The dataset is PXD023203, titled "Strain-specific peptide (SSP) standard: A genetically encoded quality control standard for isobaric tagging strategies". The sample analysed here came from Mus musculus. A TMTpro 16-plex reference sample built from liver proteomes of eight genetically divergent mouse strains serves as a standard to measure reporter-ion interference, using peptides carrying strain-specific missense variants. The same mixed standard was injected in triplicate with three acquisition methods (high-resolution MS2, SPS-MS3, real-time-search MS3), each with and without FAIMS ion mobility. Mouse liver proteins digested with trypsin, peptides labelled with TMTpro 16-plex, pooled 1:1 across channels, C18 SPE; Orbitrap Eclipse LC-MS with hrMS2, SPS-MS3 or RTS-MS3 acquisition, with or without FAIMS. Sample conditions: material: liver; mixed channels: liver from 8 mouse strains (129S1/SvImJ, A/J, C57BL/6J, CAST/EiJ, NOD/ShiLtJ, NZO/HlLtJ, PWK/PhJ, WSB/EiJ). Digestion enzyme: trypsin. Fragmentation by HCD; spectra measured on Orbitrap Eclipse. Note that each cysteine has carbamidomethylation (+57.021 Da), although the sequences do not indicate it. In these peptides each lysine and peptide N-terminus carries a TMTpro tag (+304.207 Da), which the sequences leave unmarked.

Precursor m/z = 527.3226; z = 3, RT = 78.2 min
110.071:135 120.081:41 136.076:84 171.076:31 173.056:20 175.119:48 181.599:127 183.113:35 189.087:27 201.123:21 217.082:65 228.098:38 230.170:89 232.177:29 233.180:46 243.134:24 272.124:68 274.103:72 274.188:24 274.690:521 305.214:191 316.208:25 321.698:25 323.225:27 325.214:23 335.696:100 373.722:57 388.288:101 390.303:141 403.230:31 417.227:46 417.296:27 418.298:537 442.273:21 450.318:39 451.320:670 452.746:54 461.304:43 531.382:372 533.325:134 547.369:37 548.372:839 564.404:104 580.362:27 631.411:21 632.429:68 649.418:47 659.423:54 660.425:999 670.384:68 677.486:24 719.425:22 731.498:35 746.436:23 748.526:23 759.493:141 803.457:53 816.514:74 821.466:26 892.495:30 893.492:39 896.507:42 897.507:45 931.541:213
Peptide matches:
1. IIEVGDTPK | 99%
Mods: only the fixed ones | Theoretical neutral mass: 1578.9478 Da | Share of listed intensity explained: 74% | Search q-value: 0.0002 | Precursor neutral mass: 1578.946 Da
Fragment assignments:
173.056 int. GD
189.087 int. DT-CO
217.082 int. DT
243.134 int. IE
272.124 int. VGD
274.103 int. GDT
274.690 y2 2+
305.214 whole tag
316.208 y3-H2O 2+
325.214 y3 2+
373.722 y4-H2O 2+
390.303 a1
418.298 b1
451.320 y1
531.382 b2
548.372 y2
631.411 y3-H2O
632.429 a3
649.418 y3
660.425 b3
731.498 a4
746.436 y4-H2O
759.493 b4
803.457 y5-H2O
816.514 b5
821.466 y5
931.541 b6